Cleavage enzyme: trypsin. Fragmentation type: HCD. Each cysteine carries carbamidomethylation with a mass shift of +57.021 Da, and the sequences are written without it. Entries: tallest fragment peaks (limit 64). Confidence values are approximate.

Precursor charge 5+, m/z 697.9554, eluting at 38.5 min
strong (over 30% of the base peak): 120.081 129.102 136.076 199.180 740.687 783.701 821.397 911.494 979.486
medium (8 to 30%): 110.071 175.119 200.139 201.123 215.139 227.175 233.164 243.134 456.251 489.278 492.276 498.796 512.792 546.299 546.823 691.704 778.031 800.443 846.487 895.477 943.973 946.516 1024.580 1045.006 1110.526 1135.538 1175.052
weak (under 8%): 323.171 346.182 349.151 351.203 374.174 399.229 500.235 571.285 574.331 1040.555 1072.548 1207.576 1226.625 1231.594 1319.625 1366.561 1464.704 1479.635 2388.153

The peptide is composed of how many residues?
Peptide length = 31 residues.

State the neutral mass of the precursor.
By the relation M = (m/z − 1.00728) × 5, M is 3484.741 Da.

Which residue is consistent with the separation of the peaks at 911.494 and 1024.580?
The peaks are 113.086 apart, matching leucine or isoleucine (L/I) with residue mass 113.084.

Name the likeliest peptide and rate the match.
LIKGEAGQNLLEMMACDRLSQSGHMLLNLSR
How sure: near certain, 99%

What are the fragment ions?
{"110.071": "Imm-H", "175.119": "y1", "199.180": "a2", "201.123": "internal-LS", "215.139": "internal-LE-CO", "227.175": "b2", "243.134": "internal-LE", "374.174": "internal-LEM", "399.229": "b8 2+", "456.251": "b9 2+", "489.278": "y4", "492.276": "y8 2+", "512.792": "b10 2+", "740.687": "y19 3+", "783.701": "y20 3+", "821.397": "y21 3+", "846.487": "y7", "911.494": "b9", "943.973": "y16 2+", "979.486": "y17 2+", "1024.580": "b10", "1040.555": "y9", "1045.006": "y18 2+", "1110.526": "y19 2+", "1175.052": "y20 2+", "1231.594": "y21 2+", "1464.704": "y26-NH3 2+"}